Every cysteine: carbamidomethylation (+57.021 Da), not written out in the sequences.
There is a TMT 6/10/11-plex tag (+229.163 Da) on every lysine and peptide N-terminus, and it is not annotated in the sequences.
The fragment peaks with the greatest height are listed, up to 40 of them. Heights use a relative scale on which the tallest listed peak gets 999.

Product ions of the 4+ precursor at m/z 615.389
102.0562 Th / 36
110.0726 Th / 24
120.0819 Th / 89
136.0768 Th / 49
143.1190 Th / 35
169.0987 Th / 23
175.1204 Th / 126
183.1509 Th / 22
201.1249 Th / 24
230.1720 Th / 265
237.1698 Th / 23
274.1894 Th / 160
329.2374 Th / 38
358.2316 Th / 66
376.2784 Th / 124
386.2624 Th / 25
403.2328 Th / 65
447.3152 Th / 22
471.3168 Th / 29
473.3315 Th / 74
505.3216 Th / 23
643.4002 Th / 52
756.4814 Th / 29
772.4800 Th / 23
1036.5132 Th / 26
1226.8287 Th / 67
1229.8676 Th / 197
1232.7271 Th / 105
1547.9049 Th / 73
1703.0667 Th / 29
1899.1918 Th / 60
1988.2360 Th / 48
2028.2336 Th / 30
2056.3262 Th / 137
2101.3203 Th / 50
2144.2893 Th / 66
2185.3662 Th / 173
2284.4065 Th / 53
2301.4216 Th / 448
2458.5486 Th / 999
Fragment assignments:
y1 +R 175.1204
y2 +V 274.1894
y3 +E 403.2328
y8 1232.7271
y10 +IK 1703.0667
y13 +TAI 1988.2360
y14 +I 2101.3203
b1 +Q 358.2316
b2 +I 471.3168
b4 +TA 643.4002
b5 +I 756.4814
b7 +IK 1226.8287
b12 2056.3262
b13 +E 2185.3662
precursor 2458.5486
imm(E) 102.0562
imm(F) 120.0819
whole tag 230.1720
Peptide: QITAIIKPFKLDEVR
ID confidence: confident
PTMs: only the fixed ones | Theoretical neutral mass: 2457.5292 Da | Explained intensity: 63% | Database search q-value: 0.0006 | Observed mass: 2457.527 Da

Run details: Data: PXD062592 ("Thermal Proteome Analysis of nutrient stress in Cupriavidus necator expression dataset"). Organism(s): Cupriavidus necator H16. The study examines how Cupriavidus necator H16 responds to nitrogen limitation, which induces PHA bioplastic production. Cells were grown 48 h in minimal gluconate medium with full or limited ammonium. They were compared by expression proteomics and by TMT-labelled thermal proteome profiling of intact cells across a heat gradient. Proteins were subjected to digestion with trypsin. Spectra from Q Exactive. Peaks come from MaxQuant's processed lists, in which most multiply charged fragments are given as 1+.